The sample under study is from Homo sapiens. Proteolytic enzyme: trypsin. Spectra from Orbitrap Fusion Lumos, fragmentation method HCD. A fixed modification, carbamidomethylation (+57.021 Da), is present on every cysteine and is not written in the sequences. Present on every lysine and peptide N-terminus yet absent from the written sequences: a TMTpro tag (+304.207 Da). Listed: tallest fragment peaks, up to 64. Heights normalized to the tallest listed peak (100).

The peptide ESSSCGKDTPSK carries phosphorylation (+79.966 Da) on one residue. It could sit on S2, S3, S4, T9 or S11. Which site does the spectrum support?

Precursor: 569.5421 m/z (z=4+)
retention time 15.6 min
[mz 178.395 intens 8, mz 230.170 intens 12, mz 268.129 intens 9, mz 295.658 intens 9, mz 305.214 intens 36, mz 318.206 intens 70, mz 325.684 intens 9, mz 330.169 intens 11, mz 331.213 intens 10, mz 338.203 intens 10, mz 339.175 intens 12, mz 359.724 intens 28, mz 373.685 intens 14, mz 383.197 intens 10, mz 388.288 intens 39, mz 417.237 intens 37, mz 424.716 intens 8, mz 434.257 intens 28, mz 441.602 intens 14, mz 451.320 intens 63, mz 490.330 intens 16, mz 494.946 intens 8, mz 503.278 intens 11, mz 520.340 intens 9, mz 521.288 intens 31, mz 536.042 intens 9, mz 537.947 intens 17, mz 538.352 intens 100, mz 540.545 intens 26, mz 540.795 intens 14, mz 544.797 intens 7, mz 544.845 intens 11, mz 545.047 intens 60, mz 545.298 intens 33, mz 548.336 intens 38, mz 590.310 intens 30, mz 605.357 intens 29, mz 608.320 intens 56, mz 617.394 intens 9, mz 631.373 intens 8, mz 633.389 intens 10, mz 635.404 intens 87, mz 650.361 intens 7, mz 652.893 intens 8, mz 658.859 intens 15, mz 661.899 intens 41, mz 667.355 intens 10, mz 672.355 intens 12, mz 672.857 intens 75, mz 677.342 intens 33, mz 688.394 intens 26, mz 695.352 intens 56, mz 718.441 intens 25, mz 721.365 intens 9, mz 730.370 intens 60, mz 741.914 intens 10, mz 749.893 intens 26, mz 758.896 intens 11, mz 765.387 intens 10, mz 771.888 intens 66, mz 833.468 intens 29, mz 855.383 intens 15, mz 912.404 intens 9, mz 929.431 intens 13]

The site is T9, that is, ESSSCGKDT[Phospho]PSK. Ion evidence (y(3)(2+) at 318.206, y(2) at 538.352 and y(3) at 635.404) fits T9, not S11. T9 fits b(7)(2+) at 672.857, b(4) at 695.352 and b(8)(2+) at 730.370; the alternative, S4, fails to. Placement on T9 fits b(7)(2+) at 672.857, b(4) at 695.352 and b(8)(2+) at 730.370; placement on S3 does not.

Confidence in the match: firm, 99%
Peaks accounted for: 305.214 = whole tag | 318.206 = y(3)(2+) | 359.724 = y(4)-H3PO4(2+) | 417.237 = y(5)-H3PO4(2+) | 434.257 = b(1) | 451.320 = y(1) | 490.330 = internal GK | 503.278 = b(2)-H2O | 520.340 = y(2)-H2O | 521.288 = b(2) | 538.352 = y(2) | 545.047 = p-H3PO4(4+) | 545.298 = p-H3PO4(4+) iso1 | 548.336 = internal KD | 590.310 = b(3)-H2O | 605.357 = internal GKD | 608.320 = b(3) | 617.394 = y(3)-H2O | 633.389 = y(6)-H3PO4(2+) | 635.404 = y(3) | 650.361 = internal CGK | 661.899 = y(7)-H3PO4(2+) | 667.355 = a(4) | 672.857 = b(7)(2+) | 677.342 = b(4)-H2O | 695.352 = b(4) | 718.441 = y(4)-H3PO4 | 721.365 = b(8)-H2O(2+) | 730.370 = b(8)(2+) | 741.914 = y(8)-H3PO4(2+) | 765.387 = internal CGKD | 771.888 = b(9)-H3PO4(2+) | 833.468 = y(5)-H3PO4 | 855.383 = b(5) | 912.404 = b(6)